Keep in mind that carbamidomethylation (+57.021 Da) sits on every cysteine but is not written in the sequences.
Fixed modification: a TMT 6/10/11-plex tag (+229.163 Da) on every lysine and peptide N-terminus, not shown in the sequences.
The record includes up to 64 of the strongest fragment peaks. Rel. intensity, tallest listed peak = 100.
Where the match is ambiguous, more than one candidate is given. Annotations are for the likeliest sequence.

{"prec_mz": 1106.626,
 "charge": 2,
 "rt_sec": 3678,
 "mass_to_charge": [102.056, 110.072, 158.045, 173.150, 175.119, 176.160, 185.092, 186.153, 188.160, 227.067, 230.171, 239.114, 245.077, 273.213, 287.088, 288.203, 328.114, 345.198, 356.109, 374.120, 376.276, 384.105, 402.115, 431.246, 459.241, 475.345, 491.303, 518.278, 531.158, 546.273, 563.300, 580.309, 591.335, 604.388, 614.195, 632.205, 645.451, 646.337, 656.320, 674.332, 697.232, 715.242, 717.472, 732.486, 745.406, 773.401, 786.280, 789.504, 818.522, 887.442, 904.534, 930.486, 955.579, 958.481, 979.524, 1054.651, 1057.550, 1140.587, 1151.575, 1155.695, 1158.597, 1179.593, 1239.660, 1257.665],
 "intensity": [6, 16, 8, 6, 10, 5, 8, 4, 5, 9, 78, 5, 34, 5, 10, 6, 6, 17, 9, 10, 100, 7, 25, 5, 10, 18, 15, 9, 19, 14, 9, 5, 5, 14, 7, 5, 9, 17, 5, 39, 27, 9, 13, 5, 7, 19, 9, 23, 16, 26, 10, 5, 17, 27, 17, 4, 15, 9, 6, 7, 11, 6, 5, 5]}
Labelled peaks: y1 +K 376.276, y2 +D 491.303, y3 +L 604.388, y4 +L 717.472, y5 +T 818.522, y6 +H 955.579, y7 +V 1054.651, y8 +T 1155.695, b1 +D 345.198, b2 +N 459.241, b3 +S 546.273, b4 +Q 674.332, b5 +V 773.401, b6 +N 887.442, b7 +A 958.481, b8 +V 1057.550, b9 +T 1158.597, b10 +V 1257.665, b4-H2O 656.320, b9-H2O 1140.587, b10-H2O 1239.660, a2 431.246, a3 518.278, a4 646.337, a5 745.406, a7 930.486, internal HT 239.114, imm. H 110.072, cleaved tag 230.171
Likeliest peptide: DNSQVNAVTVHTLLDK [0.99]
Mods: only the fixed ones
Formula: C90[13C]8H164N24[15N]2O31
Matched intensity: 60%
Backbone bonds with an ion: 15 of 15
From protein: Caveolae-associated protein 2 (Cavin2, Q63918)
Residues: 49-64
Precursor neutral mass: 2211.237 Da

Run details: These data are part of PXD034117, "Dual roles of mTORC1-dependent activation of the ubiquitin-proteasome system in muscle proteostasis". In terms of species, the sample is from Mus musculus. The sample: material: skeletal muscle. The digest was prepared with trypsin. Analysis was carried out on Q Exactive HF.